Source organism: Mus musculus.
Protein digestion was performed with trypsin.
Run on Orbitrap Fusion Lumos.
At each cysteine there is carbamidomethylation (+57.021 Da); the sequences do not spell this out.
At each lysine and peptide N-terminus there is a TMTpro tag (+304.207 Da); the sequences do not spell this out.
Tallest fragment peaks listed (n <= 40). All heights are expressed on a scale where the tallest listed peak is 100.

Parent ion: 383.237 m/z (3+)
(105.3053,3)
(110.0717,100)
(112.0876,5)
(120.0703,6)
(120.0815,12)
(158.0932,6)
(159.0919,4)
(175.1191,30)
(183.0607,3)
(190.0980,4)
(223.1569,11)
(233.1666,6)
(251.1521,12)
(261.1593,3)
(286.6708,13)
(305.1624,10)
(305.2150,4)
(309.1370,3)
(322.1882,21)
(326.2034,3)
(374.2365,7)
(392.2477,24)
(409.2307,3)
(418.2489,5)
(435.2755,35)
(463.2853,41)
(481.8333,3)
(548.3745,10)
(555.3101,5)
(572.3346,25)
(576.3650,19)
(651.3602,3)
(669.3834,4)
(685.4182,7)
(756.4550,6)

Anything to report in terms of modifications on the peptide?
No, there is none to report.

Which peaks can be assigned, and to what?
175.1191 = y1 +R | 322.1882 = y2 +F | 435.2755 = y3 +L | 572.3346 = y4 +H | 286.6708 = y4^2 | 685.4182 = y5 +L | 756.4550 = y6 +A | 392.2477 = b1 +S | 463.2853 = b2 +A | 576.3650 = b3 +L | 158.0932 = y1-NH3 | 305.1624 = y2-NH3 | 418.2489 = y3-NH3 | 555.3101 = y4-NH3 | 548.3745 = a3 | 223.1569 = int(LH-CO) | 233.1666 = int(LF-CO) | 251.1521 = int(LH) | 261.1593 = int(LF) | 110.0717 = imm(H) | 112.0876 = imm(R-NH3) | 120.0815 = imm(F) | 305.2150 = tag ion

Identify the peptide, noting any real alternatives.
1. SALHLFR: 99%

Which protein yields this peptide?
Brefeldin A-inhibited guanine nucleotide-exchange protein 3 (Arfgef3, Q3UGY8), residues 1173 to 1179.

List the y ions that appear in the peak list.
y1, y2, y3, y4, y5 and y6.

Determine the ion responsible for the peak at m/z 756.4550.
For m/z 756.4550, the assignment is y6: the last 6 residues (ALHLFR), charge 1+.